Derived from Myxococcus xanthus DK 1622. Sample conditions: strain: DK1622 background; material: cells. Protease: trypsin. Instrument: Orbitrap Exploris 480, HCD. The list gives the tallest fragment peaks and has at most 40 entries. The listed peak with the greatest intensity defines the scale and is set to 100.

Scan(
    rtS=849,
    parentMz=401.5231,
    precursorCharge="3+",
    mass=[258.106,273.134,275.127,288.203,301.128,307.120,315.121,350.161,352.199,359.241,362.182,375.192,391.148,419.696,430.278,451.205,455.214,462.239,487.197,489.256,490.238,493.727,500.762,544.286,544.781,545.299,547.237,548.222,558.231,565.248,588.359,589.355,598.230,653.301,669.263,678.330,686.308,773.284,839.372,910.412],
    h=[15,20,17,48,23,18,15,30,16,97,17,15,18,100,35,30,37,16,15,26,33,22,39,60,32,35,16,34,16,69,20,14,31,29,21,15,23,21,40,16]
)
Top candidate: GDHSFNDAALR (90%)
Chemical formula: C50H75N17O18
Mass error: -0.1 ppm
Matched intensity: 20%
Backbone bonds with an ion: 4 of 10
From protein: Lipoprotein, BMP family (MXAN_5711, Q1D0H4)
Organism: Myxococcus xanthus
Observed mass: 1201.547 Da
Order taken from the database: G1-N6, L10-R11
Fragment matches: 288.20 [y2] | 359.24 [y3] | 430.28 [y4] | 545.30 [y5] | 773.28 [b7]